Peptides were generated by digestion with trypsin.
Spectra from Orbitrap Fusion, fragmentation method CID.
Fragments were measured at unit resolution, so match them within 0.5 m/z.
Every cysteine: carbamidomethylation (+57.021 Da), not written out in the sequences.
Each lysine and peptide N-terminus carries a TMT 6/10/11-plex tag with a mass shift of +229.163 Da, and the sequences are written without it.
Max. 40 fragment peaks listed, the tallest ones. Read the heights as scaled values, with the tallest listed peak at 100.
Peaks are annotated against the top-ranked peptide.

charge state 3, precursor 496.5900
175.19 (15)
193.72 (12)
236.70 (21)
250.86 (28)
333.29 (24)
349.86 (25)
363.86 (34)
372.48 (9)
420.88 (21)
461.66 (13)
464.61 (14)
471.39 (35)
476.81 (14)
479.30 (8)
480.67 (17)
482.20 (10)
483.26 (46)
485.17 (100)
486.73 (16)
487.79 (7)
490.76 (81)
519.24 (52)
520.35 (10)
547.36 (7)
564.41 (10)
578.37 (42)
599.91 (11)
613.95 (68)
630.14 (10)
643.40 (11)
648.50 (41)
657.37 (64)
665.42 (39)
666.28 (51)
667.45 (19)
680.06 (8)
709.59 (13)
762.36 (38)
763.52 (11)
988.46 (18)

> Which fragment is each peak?
y1 +R (175.19), y3 +AS (333.29), y4 +W (519.24), y6 +NE (762.36), y8 +PE (988.46), b1++ +R (193.72), b2++ +N (250.86), b4++ +PE (363.86), b5++ +N (420.88), b6++ +E (485.17), b7++ +W (578.37), b8++ +A (613.95), b9++ +S (657.37), b9-H2O++ or y5 (648.50), parent-H2O+++ (490.76), y4 iso1 (520.35), y6 iso1 (763.52)

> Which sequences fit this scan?
RNPENEWASR
Chance of being right: 0.99